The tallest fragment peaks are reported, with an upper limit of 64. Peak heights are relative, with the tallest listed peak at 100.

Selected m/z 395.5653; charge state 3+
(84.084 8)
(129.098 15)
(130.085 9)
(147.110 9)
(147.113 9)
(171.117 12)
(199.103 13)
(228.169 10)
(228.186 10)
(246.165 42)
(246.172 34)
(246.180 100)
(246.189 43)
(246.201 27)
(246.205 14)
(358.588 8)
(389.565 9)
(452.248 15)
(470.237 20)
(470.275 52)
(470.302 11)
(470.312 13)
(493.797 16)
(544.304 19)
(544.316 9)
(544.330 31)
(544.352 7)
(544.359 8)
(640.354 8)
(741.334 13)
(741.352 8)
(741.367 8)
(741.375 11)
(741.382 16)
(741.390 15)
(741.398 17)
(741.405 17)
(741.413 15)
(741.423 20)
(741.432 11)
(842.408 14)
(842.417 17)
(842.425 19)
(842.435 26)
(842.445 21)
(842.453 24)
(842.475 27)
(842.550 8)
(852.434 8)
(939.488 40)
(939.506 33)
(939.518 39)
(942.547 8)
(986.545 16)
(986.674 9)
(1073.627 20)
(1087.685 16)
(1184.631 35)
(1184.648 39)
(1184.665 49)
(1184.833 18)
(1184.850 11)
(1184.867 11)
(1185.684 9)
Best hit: PTTSRPALDVK (high, 99%)
PTMs: none
Monoisotopic mass: 1183.6561 Da
Precursor error: +15.2 ppm
Intensity explained: 26%
Bonds covered: 5 of 10
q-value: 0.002
Residues the ladder does not order: T3-P6, A7-D9
Identified fragments: 130.085 y1-NH3 | 147.113 y1 | 171.117 a2 | 199.103 b2 | 228.169 y2-H2O | 246.180 y2 | 389.565 precursor-H2O(3+) | 470.237 b9(2+) | 493.797 y9(2+) | 544.304 y10(2+) | 640.354 b6 | 939.488 b9 | 986.545 y9 | 1184.665 precursor

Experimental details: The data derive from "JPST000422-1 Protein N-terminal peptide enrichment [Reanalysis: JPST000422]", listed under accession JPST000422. Recorded for this sample: run type: fraction series; organism: Homo sapiens; strain: HEK293T; material: cells; extract: TrypN digest, SCX salt gradient fractionation; fraction: SCX fraction 31. The peptides come from proteins digested with trypsin. Tandem mass spectra were obtained on Orbitrap Fusion Lumos.